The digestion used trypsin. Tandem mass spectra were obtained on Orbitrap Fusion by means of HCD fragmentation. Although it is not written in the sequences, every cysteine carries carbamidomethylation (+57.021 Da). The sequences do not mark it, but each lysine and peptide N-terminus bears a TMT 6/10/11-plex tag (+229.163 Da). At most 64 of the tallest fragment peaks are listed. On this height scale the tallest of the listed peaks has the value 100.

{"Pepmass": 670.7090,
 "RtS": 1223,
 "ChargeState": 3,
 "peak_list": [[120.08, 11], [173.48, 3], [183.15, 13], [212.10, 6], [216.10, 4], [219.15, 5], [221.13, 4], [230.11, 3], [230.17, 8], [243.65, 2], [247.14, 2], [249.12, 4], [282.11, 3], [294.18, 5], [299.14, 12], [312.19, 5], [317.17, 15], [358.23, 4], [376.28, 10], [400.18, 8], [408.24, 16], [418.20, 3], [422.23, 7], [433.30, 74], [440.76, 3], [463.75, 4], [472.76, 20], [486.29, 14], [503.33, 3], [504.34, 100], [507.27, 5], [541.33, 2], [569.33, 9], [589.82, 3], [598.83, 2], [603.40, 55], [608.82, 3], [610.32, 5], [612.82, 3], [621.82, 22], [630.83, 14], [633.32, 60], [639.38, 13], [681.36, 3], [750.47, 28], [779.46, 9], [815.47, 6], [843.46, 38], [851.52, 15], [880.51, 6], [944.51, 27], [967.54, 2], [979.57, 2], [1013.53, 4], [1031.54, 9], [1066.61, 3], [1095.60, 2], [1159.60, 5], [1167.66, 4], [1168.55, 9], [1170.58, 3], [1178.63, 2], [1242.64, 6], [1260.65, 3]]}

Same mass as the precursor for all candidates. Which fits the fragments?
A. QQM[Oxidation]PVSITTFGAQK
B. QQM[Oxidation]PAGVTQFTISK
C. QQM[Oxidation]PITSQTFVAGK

Answer: C

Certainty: firm, 99%
Fragment annotation: y3 at 504.34 | y2 at 433.30 | b3 at 633.32 | y4 at 603.40 | b5 at 843.46 | y5 at 750.47 | b6 at 944.51 | y6 at 851.52 | b2 at 486.29 | imm. F at 120.08 | y1 at 376.28 | b3-CH4SO at 569.33 | b7 at 1031.54 | b5-CH4SO at 779.46 | whole tag at 230.17 | internal QT-H2O at 212.10 | b6-CH4SO at 880.51 | b9-H2O at 1242.64 | a5 at 815.47 | internal PIT-H2O at 294.18 | internal FV-CO at 219.15 | internal PIT at 312.19 | b8 at 1159.60 | internal TF at 249.12 | b7-H2O at 1013.53 | y9 at 1167.66 | internal SQ at 216.10 | b1 at 358.23 | internal TF-CO at 221.13 | internal TSQT at 418.20 | b9 at 1260.65 | y8 at 1066.61 | internal QT at 230.11 | b7-CH4SO at 967.54 | internal FV at 247.14 | b8-CH4SO at 1095.60 | y7 at 979.57